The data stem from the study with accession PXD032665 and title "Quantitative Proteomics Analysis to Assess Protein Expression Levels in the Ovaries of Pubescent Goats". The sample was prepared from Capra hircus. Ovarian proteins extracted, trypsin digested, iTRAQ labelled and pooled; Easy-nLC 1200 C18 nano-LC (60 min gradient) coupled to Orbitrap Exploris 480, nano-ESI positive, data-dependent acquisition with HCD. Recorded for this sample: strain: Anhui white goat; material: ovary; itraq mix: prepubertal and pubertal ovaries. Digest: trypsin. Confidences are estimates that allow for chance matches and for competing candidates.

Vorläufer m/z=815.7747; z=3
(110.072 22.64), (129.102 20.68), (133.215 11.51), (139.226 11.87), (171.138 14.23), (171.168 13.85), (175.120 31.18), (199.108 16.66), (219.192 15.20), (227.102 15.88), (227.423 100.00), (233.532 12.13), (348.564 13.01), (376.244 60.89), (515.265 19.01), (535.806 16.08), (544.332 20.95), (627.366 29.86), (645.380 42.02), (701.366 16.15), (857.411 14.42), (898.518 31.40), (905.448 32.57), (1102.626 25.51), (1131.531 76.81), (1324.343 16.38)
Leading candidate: (+304.21)-APATPVGFGVIPEGFVSPQDR (99%)
Mods: an iTRAQ 8-plex tag on the N-terminus; Monoisotopic mass: 2444.3007 Da; Share of listed intensity explained: 60%; Backbone bonds with an ion: 10 of 20; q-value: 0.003; Precursor neutral mass: 2444.302 Da
Labelled peaks: 175.120 y1; 199.108 int(TP); 227.102 int(PE); 376.244 b1; 515.265 y4; 544.332 b3; 627.366 b4-H2O; 645.380 b4; 701.366 y6; 898.518 b7; 905.448 y8; 1102.626 b9; 1131.531 y10